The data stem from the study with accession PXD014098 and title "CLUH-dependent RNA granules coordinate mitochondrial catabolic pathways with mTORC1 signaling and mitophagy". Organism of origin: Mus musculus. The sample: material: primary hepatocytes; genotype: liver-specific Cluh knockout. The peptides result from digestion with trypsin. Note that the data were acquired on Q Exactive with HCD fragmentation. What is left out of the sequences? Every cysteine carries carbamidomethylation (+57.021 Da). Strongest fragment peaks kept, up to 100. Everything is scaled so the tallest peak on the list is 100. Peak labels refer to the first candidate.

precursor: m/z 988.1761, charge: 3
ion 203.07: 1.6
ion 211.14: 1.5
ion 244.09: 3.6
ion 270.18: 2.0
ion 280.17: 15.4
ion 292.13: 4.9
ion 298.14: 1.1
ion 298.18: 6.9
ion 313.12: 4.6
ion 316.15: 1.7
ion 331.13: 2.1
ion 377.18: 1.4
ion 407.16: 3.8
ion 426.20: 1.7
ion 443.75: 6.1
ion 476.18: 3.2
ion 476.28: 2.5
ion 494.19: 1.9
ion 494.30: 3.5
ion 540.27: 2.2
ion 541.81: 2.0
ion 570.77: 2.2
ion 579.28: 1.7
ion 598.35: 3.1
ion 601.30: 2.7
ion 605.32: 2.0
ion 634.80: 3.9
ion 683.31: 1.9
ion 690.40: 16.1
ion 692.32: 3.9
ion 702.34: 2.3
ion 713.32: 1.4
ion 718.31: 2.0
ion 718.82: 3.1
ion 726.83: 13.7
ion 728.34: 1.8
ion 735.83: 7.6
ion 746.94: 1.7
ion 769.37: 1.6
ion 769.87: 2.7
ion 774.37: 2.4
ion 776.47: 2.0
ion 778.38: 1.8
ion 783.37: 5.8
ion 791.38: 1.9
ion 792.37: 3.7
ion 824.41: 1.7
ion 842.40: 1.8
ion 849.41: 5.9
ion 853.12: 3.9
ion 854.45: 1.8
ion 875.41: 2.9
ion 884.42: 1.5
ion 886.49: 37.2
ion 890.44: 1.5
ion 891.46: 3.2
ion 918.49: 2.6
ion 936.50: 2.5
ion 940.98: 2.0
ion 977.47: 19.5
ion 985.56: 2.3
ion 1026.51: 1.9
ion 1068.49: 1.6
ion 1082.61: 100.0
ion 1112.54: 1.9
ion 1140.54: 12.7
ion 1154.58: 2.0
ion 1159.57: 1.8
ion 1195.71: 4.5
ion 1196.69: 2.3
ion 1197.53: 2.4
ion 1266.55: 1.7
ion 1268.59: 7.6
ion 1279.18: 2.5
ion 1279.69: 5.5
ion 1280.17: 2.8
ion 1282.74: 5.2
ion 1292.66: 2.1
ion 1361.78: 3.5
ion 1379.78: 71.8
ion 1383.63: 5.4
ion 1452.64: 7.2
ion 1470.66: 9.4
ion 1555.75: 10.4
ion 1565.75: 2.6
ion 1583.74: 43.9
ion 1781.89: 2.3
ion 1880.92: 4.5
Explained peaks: 203.07 internal-DS; 211.14 internal-LP; 244.09 internal-QD; 280.17 internal-SLP-H2O; 292.13 internal-QY; 298.14 b3-H2O; 298.18 internal-SLP; 313.12 internal-QDS-H2O; 316.15 b3; 331.13 internal-QDS; 377.18 internal-TFQ; 407.16 internal-YQD; 443.75 y8++; 494.19 internal-YQDS; 494.30 internal-PSLPV; 540.27 internal-PALEE; 541.81 y10++; 570.77 b9++; 598.35 y11++; 601.30 b5; 605.32 y5; 634.80 b10++; 683.31 b11-H2O++; 690.40 y13++; 692.32 b11++; 702.34 b6; 726.83 b12-H2O++; 735.83 b12++; 746.94 y14++; 783.37 b13-H2O++; 792.37 b13++; 849.41 b7; 875.41 b15-H2O++; 884.42 b15++; 886.49 y8; 977.47 b8; 985.56 y9; 1082.61 y10; 1112.54 a9; 1140.54 b9; 1195.71 y11; 1268.59 b10; 1282.74 y12; 1361.78 y13-H2O; 1379.78 y13; 1383.63 b11; 1452.64 b12-H2O; 1470.66 b12; 1555.75 a13; 1583.74 b13; 1880.92 b16
Assignment: SVEERTFQYQDSLPSLPVPALEESLK
Probability: 99%
PTMs: none; Calculated monoisotopic mass: 2961.4971 Da; Backbone bonds with an ion: 16 of 25; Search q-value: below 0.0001; Taxon: Mus musculus; Residues whose order the peaks leave open: S1-E3, E4-R5, P19-L21, E22-K26